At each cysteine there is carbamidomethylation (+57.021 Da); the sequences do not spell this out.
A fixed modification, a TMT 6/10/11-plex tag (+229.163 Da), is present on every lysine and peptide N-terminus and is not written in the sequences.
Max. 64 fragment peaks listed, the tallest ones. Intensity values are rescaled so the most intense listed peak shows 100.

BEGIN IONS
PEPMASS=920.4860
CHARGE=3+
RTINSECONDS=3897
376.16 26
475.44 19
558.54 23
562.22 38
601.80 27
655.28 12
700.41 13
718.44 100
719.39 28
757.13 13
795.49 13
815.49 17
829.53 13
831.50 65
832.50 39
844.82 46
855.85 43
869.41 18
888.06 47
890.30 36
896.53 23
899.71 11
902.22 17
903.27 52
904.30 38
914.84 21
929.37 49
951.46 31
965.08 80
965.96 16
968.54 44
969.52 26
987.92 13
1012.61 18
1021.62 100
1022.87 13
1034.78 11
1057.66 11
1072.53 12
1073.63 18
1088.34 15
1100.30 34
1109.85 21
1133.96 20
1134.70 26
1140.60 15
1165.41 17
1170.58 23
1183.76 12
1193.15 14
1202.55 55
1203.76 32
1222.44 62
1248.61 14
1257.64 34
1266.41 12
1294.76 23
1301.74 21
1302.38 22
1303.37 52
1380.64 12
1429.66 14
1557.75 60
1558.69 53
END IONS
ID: SPQCSNPGLCVQPHHIGVSVK
Conf.: almost certain, 99%
Modified residues: only the fixed ones
Elemental formula: C113[13C]8H197N33[15N]2O34S2
Monoisotopic mass: 2758.4413 Da
Precursor mass error: -1.8 ppm
Matched intensity: 59%
Bond coverage: 11 of 20
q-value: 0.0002
From protein: Nuclear factor 1 A-type (NFIA, Q12857)
Species: Homo sapiens
Observed mass: 2758.436 Da
Residues whose order the peaks leave open: P2-Q3, C4-N6, P7-L9, C10-Q12, P13-H14, G17-V18
Explained peaks: [(718.44, "y5"), (1021.62, "b16^2+"), (965.08, "b15^2+"), (831.50, "y6"), (1222.44, "y20^2+"), (1557.75, "b12"), (1202.55, "y9"), (1558.69, "b12 isotope"), (903.27, "b6"), (929.37, "y15^2+"), (968.54, "y7"), (832.50, "y6 isotope"), (562.22, "y3"), (904.30, "b6 isotope"), (719.39, "y5 isotope"), (601.80, "y9^2+"), (376.16, "y1"), (969.52, "y7 isotope"), (1170.58, "b9"), (896.53, "b14^2+"), (1109.85, "y18^2+"), (1133.96, "b19-H2O^2+"), (475.44, "y2"), (1012.61, "b16-H2O^2+"), (1429.66, "b11 or y11"), (795.49, "y12^2+ or b20^3+"), (700.41, "y5-H2O or b17^3+"), (1183.76, "b20-H2O^2+")]

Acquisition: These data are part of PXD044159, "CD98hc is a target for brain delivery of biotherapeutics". The biological source of the sample is Homo sapiens. The digest was prepared with trypsin. Fragmentation by CID; spectra measured on Orbitrap Fusion. Low-resolution MS/MS; allow 0.5 m/z on fragment masses.